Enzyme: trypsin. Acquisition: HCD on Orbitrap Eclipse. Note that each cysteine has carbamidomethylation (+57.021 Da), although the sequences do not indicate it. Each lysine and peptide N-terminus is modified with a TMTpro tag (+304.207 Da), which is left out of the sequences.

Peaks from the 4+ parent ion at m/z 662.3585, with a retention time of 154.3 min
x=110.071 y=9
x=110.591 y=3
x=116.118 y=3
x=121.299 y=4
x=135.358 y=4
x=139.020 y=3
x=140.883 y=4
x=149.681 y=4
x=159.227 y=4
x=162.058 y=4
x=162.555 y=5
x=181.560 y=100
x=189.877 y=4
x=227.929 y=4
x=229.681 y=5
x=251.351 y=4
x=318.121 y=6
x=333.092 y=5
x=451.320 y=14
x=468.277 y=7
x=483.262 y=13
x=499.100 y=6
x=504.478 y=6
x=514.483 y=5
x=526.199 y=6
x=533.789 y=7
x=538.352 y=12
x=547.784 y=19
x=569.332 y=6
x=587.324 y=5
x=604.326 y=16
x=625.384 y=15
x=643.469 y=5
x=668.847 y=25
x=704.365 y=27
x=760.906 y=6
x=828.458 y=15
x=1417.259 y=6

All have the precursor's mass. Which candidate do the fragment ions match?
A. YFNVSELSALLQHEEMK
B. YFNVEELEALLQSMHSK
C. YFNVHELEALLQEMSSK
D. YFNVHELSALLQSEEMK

C, sequence YFNVHELEALLQEMSSK.

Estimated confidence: 0.99
Peak annotations: 110.071 [H immonium], 451.320 [y1], 468.277 [b1], 483.262 [b5²⁺], 538.352 [y2], 547.784 [b6²⁺], 604.326 [b7²⁺], 625.384 [y3], 668.847 [b8²⁺], 704.365 [b9²⁺], 760.906 [b10²⁺], 828.458 [b4]